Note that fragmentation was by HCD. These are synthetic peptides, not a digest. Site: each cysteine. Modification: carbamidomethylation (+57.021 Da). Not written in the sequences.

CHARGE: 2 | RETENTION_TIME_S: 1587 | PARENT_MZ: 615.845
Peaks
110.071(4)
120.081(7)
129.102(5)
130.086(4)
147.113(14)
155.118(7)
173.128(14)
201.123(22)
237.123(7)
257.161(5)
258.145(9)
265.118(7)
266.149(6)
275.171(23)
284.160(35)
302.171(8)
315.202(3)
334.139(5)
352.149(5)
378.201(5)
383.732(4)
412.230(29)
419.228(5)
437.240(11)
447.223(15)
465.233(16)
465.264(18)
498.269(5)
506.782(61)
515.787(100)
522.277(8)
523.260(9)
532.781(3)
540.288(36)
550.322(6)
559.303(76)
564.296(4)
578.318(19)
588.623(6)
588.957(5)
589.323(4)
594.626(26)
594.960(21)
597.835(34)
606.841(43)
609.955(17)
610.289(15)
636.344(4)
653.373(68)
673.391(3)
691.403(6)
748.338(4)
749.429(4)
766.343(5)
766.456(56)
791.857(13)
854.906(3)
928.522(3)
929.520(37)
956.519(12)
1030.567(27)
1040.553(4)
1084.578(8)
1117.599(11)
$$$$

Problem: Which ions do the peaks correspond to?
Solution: 110.07 H immonium | 129.10 y1-H2O | 130.09 y1-NH3 | 147.11 y1 | 173.13 a2 | 201.12 b2 | 237.12 TY-CO internal | 257.16 y2-H2O | 258.15 y2-NH3 | 265.12 TY internal | 275.17 y2 | 284.16 b3-H2O | 302.17 b3 | 334.14 STY-H2O internal | 352.15 STY internal | 378.20 TYL internal | 383.73 y6++ | 412.23 y3 | 437.24 a4 | 447.22 b4-H2O | 465.23 b4 | 465.26 y7++ | 506.78 y8-H2O++ | 515.79 y8++ | 522.28 y4-H2O | 523.26 y4-NH3 | 540.29 y4 | 550.32 a5 | 559.30 y9++ | 578.32 b5 | 606.84 prec-H2O++ | 636.34 y5-NH3 | 653.37 y5 | 673.39 b6-H2O | 691.40 b6 | 749.43 y6-NH3 | 766.46 y6 | 928.52 a8 | 929.52 y7 | 956.52 b8 | 1030.57 y8 | 1084.58 b9 | 1117.60 y9

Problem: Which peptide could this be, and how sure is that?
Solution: {"LSTYLIQHQK": "99%"}

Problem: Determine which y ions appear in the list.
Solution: y1, y2, y3, y4, y5, y6, y7, y8 and y9.

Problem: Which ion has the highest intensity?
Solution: Identity of m/z 515.787: y8++ - the last 8 residues (TYLIQHQK), charge 2+.

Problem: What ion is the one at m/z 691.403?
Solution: Assignment for m/z 691.403: b6, i.e. the first 6 residues (LSTYLI), charge 1+.